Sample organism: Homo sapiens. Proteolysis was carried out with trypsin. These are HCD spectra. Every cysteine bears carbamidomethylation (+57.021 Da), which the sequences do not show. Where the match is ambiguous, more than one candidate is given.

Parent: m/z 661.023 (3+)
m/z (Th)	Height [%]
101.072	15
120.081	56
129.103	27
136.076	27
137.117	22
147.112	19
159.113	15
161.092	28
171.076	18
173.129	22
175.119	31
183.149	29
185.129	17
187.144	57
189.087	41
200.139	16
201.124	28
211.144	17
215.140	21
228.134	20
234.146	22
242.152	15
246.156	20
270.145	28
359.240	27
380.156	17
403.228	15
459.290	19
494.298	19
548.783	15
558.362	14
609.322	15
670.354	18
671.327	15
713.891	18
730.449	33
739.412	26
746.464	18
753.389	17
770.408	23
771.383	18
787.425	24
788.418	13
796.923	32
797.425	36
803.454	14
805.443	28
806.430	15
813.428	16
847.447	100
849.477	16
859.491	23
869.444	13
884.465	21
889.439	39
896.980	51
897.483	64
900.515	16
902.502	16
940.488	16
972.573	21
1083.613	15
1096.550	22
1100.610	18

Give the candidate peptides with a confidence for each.
TSVTDFLRAANPVDFLSK
Assignment confidence: almost certain, 99%

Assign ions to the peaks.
[(120.081, "imm F"), (129.103, "y1-18"), (147.112, "y1"), (161.092, "a2"), (171.076, "b2-18"), (189.087, "b2"), (234.146, "y2"), (270.145, "b3-18"), (403.228, "y7^2+"), (494.298, "y4"), (609.322, "y5"), (739.412, "y13^2+"), (787.425, "y7-18"), (788.418, "y7-17"), (796.923, "y14^2+"), (797.425, "y14^2+ 13C"), (805.443, "y7"), (847.447, "y15^2+"), (896.980, "y16^2+"), (897.483, "y16^2+ 13C"), (940.488, "y17^2+")]